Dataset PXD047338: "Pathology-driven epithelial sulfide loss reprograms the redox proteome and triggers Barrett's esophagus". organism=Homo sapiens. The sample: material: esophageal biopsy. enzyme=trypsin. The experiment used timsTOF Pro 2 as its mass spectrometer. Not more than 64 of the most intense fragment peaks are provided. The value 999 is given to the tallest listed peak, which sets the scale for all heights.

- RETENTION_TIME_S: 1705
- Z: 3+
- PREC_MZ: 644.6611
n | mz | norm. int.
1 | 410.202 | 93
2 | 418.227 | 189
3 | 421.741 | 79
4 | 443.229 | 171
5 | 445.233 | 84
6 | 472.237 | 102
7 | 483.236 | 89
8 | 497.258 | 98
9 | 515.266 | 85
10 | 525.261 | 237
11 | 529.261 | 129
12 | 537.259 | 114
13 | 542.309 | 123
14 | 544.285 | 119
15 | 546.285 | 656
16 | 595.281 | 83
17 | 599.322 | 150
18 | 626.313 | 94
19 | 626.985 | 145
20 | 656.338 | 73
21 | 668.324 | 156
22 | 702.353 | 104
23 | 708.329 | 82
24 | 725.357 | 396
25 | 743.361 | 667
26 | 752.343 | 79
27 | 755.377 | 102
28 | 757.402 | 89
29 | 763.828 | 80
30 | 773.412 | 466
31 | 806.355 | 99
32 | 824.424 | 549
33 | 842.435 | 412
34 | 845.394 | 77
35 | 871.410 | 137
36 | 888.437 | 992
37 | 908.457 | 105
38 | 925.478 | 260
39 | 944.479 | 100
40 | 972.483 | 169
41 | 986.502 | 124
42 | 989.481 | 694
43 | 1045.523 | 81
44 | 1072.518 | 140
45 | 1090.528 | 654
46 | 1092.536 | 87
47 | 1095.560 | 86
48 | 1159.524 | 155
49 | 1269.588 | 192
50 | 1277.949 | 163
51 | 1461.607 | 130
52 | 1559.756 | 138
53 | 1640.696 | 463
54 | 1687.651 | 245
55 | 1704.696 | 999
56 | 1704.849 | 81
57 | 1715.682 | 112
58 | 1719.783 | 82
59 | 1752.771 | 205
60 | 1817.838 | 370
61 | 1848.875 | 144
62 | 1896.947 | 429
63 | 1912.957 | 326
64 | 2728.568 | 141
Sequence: EGKQVGSGVTTDQVQAEAK (0.99)
Chemical formula: C79H134N24O32
Calculated mass: 1930.9596 Da
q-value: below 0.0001
Order not fixed by the main ion series: E1-Q4, V5-G6, S7-G8, Q13-V14, A16-K19
What each peak is: {"418.227": "y4", "443.229": "b4", "472.237": "b10²⁺", "525.261": "b5-NH3", "529.261": "y5-NH3", "537.259": "y10-NH3²⁺", "546.285": "y5", "599.322": "b6", "668.324": "b7-H2O", "725.357": "b8-H2O", "743.361": "b8", "773.412": "y7", "824.424": "b9-H2O", "842.435": "b9", "871.410": "y8-NH3", "888.437": "y8", "925.478": "b10-H2O", "989.481": "y9", "1072.518": "y10-H2O", "1090.528": "y10", "1269.588": "b13-H2O"}